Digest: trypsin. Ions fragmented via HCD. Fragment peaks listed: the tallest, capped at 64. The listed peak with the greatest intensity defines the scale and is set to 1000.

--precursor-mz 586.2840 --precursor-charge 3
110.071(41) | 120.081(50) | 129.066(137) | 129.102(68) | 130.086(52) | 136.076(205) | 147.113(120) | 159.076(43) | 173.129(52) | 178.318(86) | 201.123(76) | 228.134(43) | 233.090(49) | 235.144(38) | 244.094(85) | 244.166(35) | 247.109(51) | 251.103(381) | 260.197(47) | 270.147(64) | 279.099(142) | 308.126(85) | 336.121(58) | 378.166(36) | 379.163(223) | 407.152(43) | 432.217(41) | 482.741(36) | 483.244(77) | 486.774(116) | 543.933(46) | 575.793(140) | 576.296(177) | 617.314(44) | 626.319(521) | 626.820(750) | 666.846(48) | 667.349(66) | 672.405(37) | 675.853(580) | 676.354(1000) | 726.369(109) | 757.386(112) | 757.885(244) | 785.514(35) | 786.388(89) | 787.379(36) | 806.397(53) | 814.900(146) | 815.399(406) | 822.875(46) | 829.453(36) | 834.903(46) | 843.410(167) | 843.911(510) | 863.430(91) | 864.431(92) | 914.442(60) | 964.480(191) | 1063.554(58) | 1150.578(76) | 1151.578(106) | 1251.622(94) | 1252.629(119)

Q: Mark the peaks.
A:
110.071 → H immonium
129.066 → b2
129.102 → y1-H2O
130.086 → y1-NH3
136.076 → Y immonium
147.113 → y1
244.094 → b3
260.197 → y2
336.121 → internal-GDY
378.166 → internal-DYV
379.163 → a4
407.152 → b4
432.217 → y7++
482.741 → y8++
575.793 → y10++
576.296 → y10++ isotope
617.314 → y11-H2O++
626.319 → y11++
626.820 → y11++ isotope
666.846 → y12-H2O++
667.349 → y12-H2O++ isotope
675.853 → y12++
726.369 → y6
757.386 → y13++
814.900 → y14++
834.903 → y15-NH3++
843.410 → y15++
863.430 → y7
864.431 → y7 isotope
964.480 → y8
1063.554 → y9
1150.578 → y10
1151.578 → y10 isotope
1251.622 → y11
1252.629 → y11 isotope

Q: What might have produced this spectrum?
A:
1) AGDYVTSVTHYSESIK (99%)

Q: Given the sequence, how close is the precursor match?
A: That is an error of -0.8 ppm, since the calculated m/z is 586.2845.